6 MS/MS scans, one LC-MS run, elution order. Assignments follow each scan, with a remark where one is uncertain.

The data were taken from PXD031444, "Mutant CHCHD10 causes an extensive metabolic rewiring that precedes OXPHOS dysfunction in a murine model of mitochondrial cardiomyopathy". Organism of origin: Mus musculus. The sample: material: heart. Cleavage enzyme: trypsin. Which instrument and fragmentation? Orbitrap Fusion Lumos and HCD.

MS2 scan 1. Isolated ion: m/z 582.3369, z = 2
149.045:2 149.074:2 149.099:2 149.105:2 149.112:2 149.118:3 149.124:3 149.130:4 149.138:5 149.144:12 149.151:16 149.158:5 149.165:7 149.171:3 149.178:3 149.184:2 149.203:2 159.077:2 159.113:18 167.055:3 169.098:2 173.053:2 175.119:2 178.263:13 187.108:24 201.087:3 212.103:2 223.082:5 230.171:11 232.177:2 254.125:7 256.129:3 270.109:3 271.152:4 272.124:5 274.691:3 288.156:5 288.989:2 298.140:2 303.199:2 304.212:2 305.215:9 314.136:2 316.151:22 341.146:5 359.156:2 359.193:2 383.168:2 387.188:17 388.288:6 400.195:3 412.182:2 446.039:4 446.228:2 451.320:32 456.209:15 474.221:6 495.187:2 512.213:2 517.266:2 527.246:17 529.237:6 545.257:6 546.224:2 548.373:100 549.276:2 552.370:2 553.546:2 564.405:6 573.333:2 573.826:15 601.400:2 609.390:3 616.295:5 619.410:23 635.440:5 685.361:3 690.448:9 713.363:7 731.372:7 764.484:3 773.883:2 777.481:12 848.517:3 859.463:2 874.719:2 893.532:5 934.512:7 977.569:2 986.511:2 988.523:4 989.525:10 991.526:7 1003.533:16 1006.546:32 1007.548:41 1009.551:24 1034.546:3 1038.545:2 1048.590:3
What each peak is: y1 (451.320), y2 (564.405), y3 (635.440), y4 (764.484), y5 (893.532), b2 (271.152), b3 (400.195), b4 (529.237), b6 (713.363), b2-NH3 (254.125), b3-NH3 (383.168), b4-NH3 (512.213), a6 (685.361), precursor-H2O++ (573.333), precursor-NH3++ (573.826), tag ion (305.215)
Best candidate: NREEAIK[+304.2071] (prob. 0.75)

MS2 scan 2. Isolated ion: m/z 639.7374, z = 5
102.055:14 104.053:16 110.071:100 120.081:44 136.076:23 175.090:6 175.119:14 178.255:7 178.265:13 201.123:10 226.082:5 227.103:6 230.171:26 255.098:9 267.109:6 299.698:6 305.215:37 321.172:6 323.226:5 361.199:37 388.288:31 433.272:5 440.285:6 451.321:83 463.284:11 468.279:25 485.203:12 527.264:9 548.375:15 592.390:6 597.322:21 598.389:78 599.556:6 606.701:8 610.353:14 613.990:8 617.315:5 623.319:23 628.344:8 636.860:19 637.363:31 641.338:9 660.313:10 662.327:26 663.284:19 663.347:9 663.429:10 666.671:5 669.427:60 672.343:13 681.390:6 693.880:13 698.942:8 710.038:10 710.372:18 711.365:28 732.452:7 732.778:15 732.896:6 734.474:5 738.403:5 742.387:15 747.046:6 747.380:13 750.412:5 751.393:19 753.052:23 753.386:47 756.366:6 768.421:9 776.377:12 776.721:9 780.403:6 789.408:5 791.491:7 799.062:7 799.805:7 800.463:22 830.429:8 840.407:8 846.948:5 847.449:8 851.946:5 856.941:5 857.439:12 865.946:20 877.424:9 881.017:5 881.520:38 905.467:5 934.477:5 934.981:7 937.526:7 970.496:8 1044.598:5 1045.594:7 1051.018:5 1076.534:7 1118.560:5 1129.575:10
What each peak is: y1 (451.321), y2 (598.389), y2++ (299.698), y3 (669.427), y4 (800.463), y5 (937.526), y12++ (846.948), b1 (468.279), b2 (597.322), b3 (711.365), b4 (840.407), b5++ (636.860), b6++ (693.880), b7++ (751.393), b9++ (830.429), b10++ (865.946), b11++ (934.477), b11+++ (623.319), b12+++ (672.343), b13+++ (710.038), b14+++ (753.052), b5-NH3++ (628.344), b7-H2O++ (742.387), b10-H2O++ (856.941), b10-NH3++ (857.439), a1 (440.285), internal EH (267.109), internal HFLE (527.264), imm. E (102.055), imm. M (104.053), imm. H (110.071), imm. F (120.081), imm. Y (136.076), tag ion (305.215), b5++ isotope (637.363), b13+++ isotope (710.372), b14+++ isotope (753.386), y12++ isotope (847.449), b11++ isotope (934.981)
Best candidate: [+304.2071]-YENEK[+304.2071]NN[+0.9840]GTAHFLEHMAFK[+304.2071] with an M+1 precursor (prob. 0.90)

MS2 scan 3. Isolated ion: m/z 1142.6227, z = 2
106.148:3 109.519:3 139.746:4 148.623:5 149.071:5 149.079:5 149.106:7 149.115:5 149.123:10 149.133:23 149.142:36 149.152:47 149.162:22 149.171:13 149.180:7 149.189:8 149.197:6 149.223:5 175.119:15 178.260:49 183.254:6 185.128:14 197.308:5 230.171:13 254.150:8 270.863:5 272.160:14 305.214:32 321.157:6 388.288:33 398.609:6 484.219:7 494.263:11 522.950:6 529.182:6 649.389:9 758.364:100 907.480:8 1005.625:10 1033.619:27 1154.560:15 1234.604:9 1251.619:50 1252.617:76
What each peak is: y1 (175.119), y5 (758.364), y9 (1154.560), y10 (1251.619), b2 (185.128), b3 (272.160), b7 (1033.619), y2-NH3 (321.157), y3-NH3 (484.219), y10-NH3 (1234.604), b3-H2O (254.150), a7 (1005.625), internal PPAID (494.263), internal SEK[+304.2071] (649.389), tag ion (305.214), y10 isotope (1252.617)
Best candidate: LASLSEK[+304.2071]PPAIDWAYYR (prob. 0.90)
Mass error: +3.7 ppm

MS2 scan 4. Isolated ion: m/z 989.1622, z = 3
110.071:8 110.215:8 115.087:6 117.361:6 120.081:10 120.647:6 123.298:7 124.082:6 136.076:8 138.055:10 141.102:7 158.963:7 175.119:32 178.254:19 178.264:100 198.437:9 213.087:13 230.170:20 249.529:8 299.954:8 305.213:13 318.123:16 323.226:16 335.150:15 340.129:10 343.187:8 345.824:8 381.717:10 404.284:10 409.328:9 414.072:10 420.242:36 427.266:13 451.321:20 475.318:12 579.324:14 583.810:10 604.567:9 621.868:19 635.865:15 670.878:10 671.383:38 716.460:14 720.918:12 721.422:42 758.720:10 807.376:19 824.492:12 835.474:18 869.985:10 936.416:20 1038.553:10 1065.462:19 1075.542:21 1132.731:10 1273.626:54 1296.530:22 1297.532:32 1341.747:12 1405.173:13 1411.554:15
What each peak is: y1 (175.119), y2 (335.150), y7 (807.376), y8 (936.416), y9 (1065.462), y11 (1296.530), y12 (1411.554), b1 (420.242), b3++ (381.717), b7++ (579.324), b8++ (635.865), b9 (1341.747), b9++ (671.383), b10++ (720.918), y2-NH3 (318.123), tag ion (305.213), b10++ isotope (721.422), y11 isotope (1297.532)
Best candidate: [+304.2071]-DWRPALNLAVLDC[+57.0215]AEETNSAVC[+57.0215]R with an M+1 precursor (prob. 0.99)

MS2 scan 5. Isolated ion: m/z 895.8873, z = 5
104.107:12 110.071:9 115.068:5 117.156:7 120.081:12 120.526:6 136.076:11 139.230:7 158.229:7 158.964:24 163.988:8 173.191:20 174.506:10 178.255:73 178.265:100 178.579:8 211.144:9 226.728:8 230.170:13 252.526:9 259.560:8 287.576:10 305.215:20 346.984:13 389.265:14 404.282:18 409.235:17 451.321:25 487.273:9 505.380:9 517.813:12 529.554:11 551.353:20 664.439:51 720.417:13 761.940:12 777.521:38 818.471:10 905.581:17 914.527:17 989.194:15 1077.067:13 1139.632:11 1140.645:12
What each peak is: y3 (409.235), y6 (720.417), y8 (914.527), y10 (1139.632), y13++ (761.940), b1 (404.282), b2 (551.353), b3 (664.439), b4 (777.521), b5 (905.581), imm. H (110.071), imm. F (120.081), imm. Y (136.076), tag ion (305.215), y10 isotope (1140.645)
Best candidate: [+304.2071]-VFLLQEELAYYK[+304.2071]SEEIEEENRIPQPPPITHPR with an M+2 precursor (prob. 0.85); else [+304.2071]-VFLLQEELAYYK[+304.2071]SEEIEEEN[+0.9840]RIPQPPPITHPR with an M+1 precursor (prob. 0.05)
A deamidated peptide is hard to tell from a heavier isotope of the unmodified one.

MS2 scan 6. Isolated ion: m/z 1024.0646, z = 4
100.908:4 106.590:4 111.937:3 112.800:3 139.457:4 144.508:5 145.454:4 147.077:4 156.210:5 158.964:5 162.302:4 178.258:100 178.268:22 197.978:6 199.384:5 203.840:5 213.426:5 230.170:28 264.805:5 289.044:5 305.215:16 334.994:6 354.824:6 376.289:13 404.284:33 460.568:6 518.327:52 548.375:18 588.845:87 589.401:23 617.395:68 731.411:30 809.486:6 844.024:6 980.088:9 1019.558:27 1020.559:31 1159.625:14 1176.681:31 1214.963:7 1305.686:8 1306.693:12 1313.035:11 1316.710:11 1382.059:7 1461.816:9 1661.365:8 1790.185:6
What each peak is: y2 (548.375), y4 (809.486), y7 (1176.681), y7++ (588.845), y10 (1461.816), y10++ (731.411), b1 (404.284), b2 (518.327), b3 (617.395), b13++ (980.088), a1 (376.289), a3 (589.401), precursor-NH3++++ (1019.558), tag ion (305.215)
Best candidate: [+304.2071]-VNVPGSQAQLK[+304.2071]EVWEELDGLDPNRFNPK[+304.2071] with an M+1 precursor (prob. 0.75); else [+304.2071]-VNVPGSQ[+0.9840]AQLK[+304.2071]EVWEELDGLDPNRFNPK[+304.2071] (prob. 0.05); else [+304.2071]-VNVPGSQAQ[+0.9840]LK[+304.2071]EVWEELDGLDPNRFNPK[+304.2071] (prob. 0.05)
A deamidated peptide is hard to tell from a heavier isotope of the unmodified one.